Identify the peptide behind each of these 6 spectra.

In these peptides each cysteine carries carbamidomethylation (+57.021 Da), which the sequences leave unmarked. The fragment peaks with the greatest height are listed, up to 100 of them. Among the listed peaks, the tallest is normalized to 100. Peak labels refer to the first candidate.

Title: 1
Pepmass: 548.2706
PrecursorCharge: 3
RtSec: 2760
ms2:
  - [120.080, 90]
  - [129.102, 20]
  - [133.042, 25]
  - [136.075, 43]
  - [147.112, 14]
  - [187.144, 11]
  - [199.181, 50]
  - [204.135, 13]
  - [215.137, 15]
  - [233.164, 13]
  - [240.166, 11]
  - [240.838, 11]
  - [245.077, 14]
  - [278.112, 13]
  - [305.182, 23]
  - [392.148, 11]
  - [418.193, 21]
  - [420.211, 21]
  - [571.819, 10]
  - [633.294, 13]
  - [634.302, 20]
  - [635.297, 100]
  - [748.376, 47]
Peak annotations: 147.11: y1, 204.14: y2, 305.18: y3, 420.21: y4, 635.30: y6, 748.38: y7, 129.10: y1-18, 199.18: a2, 245.08: internal DE, 278.11: internal GGY, 392.15: internal FDE, 120.08: immonium F, 136.08: immonium Y
ID: LIGGYFDEISQDTGK
Confidence: fairly confident, 90%
Calculated mass: 1641.7886 Da | Cleavages seen: 6 of 14 | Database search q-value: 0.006 | Residues whose order the peaks leave open: L1-E8, S10-Q11

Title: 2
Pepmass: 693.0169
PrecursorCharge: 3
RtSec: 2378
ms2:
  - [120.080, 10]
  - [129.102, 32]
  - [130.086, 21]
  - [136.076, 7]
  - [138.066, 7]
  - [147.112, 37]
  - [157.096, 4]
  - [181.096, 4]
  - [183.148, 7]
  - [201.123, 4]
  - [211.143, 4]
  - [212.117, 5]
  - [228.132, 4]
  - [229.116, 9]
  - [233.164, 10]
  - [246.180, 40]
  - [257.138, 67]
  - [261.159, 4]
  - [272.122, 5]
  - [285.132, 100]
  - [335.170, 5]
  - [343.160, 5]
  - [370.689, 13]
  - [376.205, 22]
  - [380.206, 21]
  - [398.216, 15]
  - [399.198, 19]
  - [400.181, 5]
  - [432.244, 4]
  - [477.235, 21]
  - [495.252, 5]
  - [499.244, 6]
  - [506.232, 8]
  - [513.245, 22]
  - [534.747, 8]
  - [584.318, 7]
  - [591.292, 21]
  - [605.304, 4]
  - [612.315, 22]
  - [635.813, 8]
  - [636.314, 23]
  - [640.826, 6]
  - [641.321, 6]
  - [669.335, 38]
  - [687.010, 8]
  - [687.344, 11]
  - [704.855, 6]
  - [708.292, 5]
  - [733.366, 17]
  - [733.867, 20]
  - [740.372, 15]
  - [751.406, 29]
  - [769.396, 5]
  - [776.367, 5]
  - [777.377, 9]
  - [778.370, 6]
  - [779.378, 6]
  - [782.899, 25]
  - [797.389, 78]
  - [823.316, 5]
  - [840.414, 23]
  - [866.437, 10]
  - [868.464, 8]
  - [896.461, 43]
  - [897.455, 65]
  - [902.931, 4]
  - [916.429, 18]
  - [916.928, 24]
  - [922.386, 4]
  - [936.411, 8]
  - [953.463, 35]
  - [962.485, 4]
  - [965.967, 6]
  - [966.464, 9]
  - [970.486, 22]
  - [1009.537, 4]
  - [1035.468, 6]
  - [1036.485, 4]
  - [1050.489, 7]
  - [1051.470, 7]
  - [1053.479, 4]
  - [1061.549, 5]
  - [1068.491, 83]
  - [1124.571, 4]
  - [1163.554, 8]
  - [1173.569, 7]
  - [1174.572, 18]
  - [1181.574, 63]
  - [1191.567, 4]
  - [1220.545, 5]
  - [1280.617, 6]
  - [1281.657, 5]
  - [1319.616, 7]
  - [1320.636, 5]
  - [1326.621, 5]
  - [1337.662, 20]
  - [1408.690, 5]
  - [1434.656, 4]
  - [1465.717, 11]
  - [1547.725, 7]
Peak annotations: 147.11: y1, 246.18: y2, 432.24: y4, 751.41: y6, 376.21: y6^2, 866.44: y7, 953.46: y8, 477.24: y8^2, 1068.49: y9, 534.75: y9^2, 1181.57: y10, 591.29: y10^2, 640.83: y11^2, 1337.66: y12, 1408.69: y13, 704.86: y13^2, 1465.72: y14, 733.37: y14^2, 782.90: y15^2, 840.41: y16^2, 970.49: y18^2, 285.13: b2, 398.22: b3, 513.25: b4, 612.32: b5, 669.34: b6, 335.17: b6^2, 740.37: b7, 370.69: b7^2, 797.39: b8, 399.20: b8^2, 896.46: b9, 1009.54: b10, 1124.57: b11, 1326.62: b13, 916.43: b17^2, 965.97: b18^2, 129.10: y1-18, 130.09: y1-17, 1050.49: y9-18, 1051.47: y9-17, 1163.55: y10-18, 1320.64: y12-17, 380.21: b3-18, 779.38: b8-18, 257.14: a2, 584.32: a5, 769.40: a8, 868.46: a9, 687.01: precursor-18^3, 687.34: precursor-17^3, 157.10: internal VG, 201.12: internal ID-28, 228.13: internal VGA, 229.12: internal ID, 233.16: internal FI-28, 261.16: internal FI, 272.12: internal DVG, 343.16: internal DVGA, 506.23: internal YRGE, 120.08: immonium F, 136.08: immonium Y, 733.87: y14^2 M+1, 916.93: b17^2 M+1, 966.46: b18^2 M+1
ID: HFIDVGAGVIDSDYRGEVK
Confidence: confident, 99%
Calculated mass: 2076.0276 Da | Cleavages seen: 16 of 18 | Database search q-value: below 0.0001 | Residues whose order the peaks leave open: Y14-R15, G16-E17

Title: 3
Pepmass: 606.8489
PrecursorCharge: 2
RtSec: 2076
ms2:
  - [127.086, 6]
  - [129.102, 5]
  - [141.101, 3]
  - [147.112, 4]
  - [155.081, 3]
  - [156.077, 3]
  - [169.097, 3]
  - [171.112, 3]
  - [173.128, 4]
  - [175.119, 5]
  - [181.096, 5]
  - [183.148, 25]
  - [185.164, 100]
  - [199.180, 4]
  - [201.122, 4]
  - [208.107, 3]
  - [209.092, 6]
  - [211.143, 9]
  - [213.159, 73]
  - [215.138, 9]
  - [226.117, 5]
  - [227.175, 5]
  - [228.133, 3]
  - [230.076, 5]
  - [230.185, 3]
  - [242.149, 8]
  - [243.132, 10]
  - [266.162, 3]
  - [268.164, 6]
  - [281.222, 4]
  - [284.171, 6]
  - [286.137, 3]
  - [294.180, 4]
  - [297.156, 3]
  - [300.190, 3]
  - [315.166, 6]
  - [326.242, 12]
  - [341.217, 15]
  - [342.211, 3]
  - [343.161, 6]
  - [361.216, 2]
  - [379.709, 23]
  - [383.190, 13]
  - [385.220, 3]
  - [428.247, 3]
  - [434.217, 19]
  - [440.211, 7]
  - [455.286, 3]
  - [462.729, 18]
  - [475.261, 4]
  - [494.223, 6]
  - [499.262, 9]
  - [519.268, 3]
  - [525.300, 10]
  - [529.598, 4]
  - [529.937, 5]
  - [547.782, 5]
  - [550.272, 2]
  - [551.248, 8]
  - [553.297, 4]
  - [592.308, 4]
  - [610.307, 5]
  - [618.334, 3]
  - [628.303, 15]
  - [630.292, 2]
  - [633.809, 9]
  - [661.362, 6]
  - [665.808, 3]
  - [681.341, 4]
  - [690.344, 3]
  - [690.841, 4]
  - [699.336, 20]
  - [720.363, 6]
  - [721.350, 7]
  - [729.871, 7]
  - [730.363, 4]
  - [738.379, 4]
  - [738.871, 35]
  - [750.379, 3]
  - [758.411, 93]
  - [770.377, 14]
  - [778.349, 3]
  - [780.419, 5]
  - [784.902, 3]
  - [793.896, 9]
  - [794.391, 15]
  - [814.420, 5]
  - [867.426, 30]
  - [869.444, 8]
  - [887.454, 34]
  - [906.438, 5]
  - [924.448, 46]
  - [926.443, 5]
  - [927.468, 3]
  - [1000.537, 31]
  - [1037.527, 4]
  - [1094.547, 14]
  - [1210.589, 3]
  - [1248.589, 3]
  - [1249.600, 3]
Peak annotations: 175.12: y1, 361.22: y3, 475.26: y4, 661.36: y6, 758.41: y7, 379.71: y7^2, 887.45: y8, 1000.54: y9, 213.16: b2, 326.24: b3, 455.29: b4, 869.44: y8-18, 185.16: a2
ID: VLIEPSVNSVR
Confidence: confident, 99%
Calculated mass: 1211.6874 Da | Cleavages seen: 7 of 10 | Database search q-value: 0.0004 | Residues whose order the peaks leave open: V1-L2, S6-V7, S9-V10

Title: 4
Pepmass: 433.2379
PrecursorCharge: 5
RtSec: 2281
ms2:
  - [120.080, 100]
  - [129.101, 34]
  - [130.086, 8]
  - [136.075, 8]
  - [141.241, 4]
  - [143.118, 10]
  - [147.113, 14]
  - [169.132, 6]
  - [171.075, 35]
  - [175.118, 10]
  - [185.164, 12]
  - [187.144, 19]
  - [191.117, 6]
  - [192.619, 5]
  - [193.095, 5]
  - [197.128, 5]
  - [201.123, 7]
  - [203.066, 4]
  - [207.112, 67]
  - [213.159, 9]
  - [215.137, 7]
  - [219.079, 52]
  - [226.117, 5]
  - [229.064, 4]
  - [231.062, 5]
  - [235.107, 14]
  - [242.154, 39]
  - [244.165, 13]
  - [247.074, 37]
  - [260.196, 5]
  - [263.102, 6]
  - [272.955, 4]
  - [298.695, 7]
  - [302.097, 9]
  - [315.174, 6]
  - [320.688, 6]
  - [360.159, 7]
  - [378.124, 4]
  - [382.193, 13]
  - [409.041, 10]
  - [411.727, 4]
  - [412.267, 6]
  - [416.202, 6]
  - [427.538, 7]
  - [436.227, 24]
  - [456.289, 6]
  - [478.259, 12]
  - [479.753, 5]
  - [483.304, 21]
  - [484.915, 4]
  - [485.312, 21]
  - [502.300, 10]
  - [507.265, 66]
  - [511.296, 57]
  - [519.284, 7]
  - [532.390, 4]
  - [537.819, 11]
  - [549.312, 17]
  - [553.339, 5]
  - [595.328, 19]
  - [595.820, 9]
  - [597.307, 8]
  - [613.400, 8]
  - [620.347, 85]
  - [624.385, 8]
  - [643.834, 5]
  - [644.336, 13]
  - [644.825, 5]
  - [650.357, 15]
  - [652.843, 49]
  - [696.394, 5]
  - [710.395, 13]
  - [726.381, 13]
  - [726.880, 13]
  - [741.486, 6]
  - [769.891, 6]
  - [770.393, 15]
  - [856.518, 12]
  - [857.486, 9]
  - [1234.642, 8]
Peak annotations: 147.11: y1, 260.20: y2, 485.31: y4, 613.40: y5, 741.49: y6, 856.52: y7, 502.30: y8^2, 537.82: y9^2, 595.33: y10^2, 652.84: y11^2, 726.38: y12^2, 769.89: y13^2, 315.17: b3, 511.30: b5, 624.39: b6, 129.10: y1-18, 130.09: y1-17, 298.70: y5-17^2, 643.83: y11-18^2, 644.34: y11-17^2, 478.26: b9-18^2, 644.83: b12-18^2, 483.30: a5, 302.10: internal DDA, 120.08: immonium F, 726.88: y12^2 M+1
ID: ASRPVLSFDDAFDKKPQLK
Confidence: confident, 99%
Calculated mass: 2161.1532 Da | Cleavages seen: 14 of 18 | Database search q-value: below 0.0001 | Residues whose order the peaks leave open: A1-R3, P4-V5, P16-Q17

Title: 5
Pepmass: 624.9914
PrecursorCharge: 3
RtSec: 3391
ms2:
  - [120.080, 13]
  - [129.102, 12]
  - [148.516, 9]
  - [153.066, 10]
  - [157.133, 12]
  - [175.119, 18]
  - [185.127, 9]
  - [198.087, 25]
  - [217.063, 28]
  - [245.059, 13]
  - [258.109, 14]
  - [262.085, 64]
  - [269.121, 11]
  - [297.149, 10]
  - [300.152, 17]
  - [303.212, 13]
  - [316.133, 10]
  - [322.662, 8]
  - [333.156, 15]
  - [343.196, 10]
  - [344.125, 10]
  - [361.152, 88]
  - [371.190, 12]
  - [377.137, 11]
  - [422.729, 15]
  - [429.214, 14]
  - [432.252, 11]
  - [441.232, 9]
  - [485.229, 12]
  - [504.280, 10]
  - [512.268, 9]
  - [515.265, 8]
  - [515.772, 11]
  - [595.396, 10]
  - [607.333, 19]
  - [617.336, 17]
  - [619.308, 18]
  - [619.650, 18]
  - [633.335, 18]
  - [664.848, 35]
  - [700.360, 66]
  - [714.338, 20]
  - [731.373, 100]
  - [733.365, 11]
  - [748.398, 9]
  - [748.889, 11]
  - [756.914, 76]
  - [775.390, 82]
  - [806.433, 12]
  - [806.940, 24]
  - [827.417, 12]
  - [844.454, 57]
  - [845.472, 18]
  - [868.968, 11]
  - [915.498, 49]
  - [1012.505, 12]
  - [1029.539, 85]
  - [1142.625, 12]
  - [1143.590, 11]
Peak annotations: 175.12: y1, 303.21: y2, 432.25: y3, 617.34: y5, 731.37: y6, 844.45: y7, 422.73: y7^2, 915.50: y8, 1029.54: y9, 515.27: y9^2, 1142.63: y10, 607.33: y11^2, 664.85: y12^2, 700.36: y13^2, 756.91: y14^2, 806.43: y15^2, 262.09: b2, 361.15: b3, 714.34: y6-17, 827.42: y7-17, 1012.51: y9-17, 748.40: y14-17^2, 198.09: b2-64, 245.06: b2-17, 344.13: b3-17, 333.16: a3, 619.31: precursor-17^3, 157.13: internal LA-28, 185.13: internal LA, 258.11: internal ADA, 300.15: internal LAD, 371.19: internal LADA, 806.94: y15^2 M+1
ID: M[+15.9949]NVLADALNAINNAEKR
Confidence: confident, 99%
Calculated mass: 1871.9523 Da | Cleavages seen: 14 of 16 | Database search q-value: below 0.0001 | Residues whose order the peaks leave open: M1-N2, N13-A14

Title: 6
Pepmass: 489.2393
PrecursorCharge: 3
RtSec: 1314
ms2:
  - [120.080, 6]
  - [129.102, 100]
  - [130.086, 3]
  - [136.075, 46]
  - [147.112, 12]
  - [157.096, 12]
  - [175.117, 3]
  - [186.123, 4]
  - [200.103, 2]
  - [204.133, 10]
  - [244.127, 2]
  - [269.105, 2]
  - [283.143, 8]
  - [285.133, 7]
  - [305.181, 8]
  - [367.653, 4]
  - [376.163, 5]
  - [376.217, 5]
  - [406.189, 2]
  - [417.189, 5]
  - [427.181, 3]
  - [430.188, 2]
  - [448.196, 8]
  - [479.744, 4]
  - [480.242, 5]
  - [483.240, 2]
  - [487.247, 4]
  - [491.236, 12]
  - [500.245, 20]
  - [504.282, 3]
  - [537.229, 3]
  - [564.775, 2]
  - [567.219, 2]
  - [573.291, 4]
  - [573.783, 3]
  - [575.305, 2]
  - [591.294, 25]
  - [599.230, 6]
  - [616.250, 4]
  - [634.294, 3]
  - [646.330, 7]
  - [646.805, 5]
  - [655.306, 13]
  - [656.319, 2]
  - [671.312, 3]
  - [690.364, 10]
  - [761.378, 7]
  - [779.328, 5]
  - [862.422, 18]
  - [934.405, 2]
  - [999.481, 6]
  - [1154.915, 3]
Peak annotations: 147.11: y1, 204.13: y2, 305.18: y3, 376.22: y4, 504.28: y5, 761.38: y8, 862.42: y9, 999.48: y10, 500.25: y10^2, 573.78: y11^2, 655.31: y12^2, 157.10: b2, 130.09: y1-17, 186.12: y2-18, 487.25: y5-17, 244.13: y5-17^2, 491.24: y10-18^2, 564.78: y11-18^2, 129.10: a2, 483.24: precursor-18^3, 200.10: internal AQ, 285.13: internal FH, 448.20: internal YFH, 120.08: immonium F, 136.08: immonium Y
ID: GVYFHTDAAQATGK
Confidence: confident, 99%
Calculated mass: 1464.6997 Da | Cleavages seen: 10 of 13 | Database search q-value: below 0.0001 | Residues whose order the peaks leave open: G1-V2, D7-A9

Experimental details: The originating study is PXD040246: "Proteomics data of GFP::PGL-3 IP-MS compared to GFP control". Biological source: Caenorhabditis elegans. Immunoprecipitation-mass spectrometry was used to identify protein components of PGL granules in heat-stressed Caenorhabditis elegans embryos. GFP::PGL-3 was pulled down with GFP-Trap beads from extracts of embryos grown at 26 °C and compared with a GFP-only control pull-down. Experimental condition: material: embryos; treatment: heat stress (26 °C); extract: GFP-Trap immunoprecipitation. Proteins were proteolysed with trypsin. Instrument and fragmentation method: Orbitrap Exploris 480, HCD.